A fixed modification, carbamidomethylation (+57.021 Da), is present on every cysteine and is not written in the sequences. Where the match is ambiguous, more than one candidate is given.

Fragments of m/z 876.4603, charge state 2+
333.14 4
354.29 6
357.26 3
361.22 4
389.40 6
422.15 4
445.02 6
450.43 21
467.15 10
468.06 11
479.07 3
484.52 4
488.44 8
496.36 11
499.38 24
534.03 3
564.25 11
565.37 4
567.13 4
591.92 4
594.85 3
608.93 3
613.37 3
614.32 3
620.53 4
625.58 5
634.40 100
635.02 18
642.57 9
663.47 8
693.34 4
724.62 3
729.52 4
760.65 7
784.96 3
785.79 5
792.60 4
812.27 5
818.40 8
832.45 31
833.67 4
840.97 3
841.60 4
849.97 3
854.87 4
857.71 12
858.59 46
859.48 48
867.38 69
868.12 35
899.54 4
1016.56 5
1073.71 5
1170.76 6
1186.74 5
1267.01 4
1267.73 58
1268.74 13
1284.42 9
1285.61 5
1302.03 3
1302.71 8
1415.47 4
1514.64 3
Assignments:
450.43 y4
693.34 y6 +QD
792.60 y7 +V
1016.56 y9 +HS
1073.71 y10 +G
1267.73 y12 +PP
634.40 y12^2+
1302.71 b13
354.29 b4-H2O
467.15 b5-H2O
468.06 b5-NH3
564.25 b6-H2O
867.38 precursor-H2O^2+
1268.74 y12 isotope
Hits:
1. EGGQLPPGHSVQDGVLR[Label:13C(6)] [firm]
Elemental formula: C68[13C]6H120N24O25; Calculated monoisotopic mass: 1750.9058 Da; Backbone bonds with an ion: 6 of 16; Neutral mass: 1750.906 Da; Residues the ladder does not order: E1-L5, H9-S10, Q12-D13, G14-R17

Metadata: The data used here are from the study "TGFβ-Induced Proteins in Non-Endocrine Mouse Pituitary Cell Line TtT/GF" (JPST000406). The material is from Mus musculus. Digestion was done with trypsin. Note that the instrument was LTQ Orbitrap. Fragment tolerance: 0.5 m/z.